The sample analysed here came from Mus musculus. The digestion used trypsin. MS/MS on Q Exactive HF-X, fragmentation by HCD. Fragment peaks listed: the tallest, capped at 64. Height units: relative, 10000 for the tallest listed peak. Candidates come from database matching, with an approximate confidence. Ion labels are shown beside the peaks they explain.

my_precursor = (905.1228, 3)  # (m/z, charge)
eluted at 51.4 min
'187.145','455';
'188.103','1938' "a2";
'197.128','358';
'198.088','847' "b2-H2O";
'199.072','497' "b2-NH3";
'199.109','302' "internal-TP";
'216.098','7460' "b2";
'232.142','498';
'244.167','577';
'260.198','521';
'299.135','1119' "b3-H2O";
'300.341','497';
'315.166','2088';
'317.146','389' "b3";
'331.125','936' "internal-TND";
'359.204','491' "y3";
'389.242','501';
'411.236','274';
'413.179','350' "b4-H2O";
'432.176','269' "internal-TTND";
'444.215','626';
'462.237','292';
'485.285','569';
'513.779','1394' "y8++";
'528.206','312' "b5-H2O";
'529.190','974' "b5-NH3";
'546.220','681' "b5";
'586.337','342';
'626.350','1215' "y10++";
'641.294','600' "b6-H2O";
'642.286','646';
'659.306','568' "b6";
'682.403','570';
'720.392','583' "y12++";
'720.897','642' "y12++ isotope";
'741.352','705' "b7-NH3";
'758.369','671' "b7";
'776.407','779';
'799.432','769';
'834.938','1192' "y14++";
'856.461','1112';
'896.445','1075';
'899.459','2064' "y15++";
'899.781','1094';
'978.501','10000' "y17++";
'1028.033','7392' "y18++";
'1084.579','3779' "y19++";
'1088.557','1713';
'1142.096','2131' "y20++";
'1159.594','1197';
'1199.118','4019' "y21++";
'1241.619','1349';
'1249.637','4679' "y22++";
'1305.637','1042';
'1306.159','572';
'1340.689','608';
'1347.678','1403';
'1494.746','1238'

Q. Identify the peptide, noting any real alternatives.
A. NTTNDLVSAETQSTPKPWEVRPSR (99%)